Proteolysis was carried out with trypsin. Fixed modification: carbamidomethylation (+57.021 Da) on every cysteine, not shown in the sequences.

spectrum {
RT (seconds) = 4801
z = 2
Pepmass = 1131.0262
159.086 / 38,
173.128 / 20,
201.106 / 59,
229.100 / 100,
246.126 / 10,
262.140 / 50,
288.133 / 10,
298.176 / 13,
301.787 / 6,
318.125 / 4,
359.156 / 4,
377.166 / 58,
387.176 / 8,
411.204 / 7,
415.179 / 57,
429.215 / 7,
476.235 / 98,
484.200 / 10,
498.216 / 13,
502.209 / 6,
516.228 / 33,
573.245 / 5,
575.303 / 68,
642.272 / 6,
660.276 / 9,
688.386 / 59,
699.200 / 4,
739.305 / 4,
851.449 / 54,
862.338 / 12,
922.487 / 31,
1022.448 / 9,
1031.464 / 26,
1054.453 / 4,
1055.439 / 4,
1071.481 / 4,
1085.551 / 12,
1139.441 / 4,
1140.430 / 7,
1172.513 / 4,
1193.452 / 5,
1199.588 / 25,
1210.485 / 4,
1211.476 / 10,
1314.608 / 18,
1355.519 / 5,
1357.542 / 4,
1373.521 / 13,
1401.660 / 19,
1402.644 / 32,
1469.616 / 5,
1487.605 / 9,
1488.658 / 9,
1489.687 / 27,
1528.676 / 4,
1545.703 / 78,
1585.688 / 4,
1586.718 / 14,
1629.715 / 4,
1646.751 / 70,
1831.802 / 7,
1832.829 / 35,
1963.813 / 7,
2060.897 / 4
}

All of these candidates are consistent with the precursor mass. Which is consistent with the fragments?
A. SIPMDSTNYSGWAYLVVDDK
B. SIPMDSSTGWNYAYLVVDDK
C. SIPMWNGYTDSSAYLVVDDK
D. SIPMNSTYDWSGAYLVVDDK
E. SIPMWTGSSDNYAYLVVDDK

SIPMWTGSSDNYAYLVVDDK, listed as E. How many b and y ions match? 11 for A, 13 for B, 12 for C, 11 for D and 16 for E.

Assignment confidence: 0.99
Fragment ions: 229.100 -> internal-PM, 476.235 -> y4, 1545.703 -> y14, 1646.751 -> y15, 575.303 -> y5, 688.386 -> y6, 201.106 -> internal-PM-28, 377.166 -> y3, 415.179 -> internal-PMW, 851.449 -> y7, 262.140 -> y2, 1832.829 -> y16, 516.228 -> internal-PMWT, 922.487 -> y8, 1199.588 -> y10, 173.128 -> a2, 1401.660 -> y12, 1314.608 -> y11, 298.176 -> b3, 1085.551 -> y9, 288.133 -> internal-WT, 1022.448 -> y18-17^2, 660.276 -> internal-PMWTGS, 429.215 -> b4, 411.204 -> b4-18, 573.245 -> internal-PMWTG, 1629.715 -> y15-17, 318.125 -> internal-MW, 359.156 -> y3-18, 1528.676 -> y14-17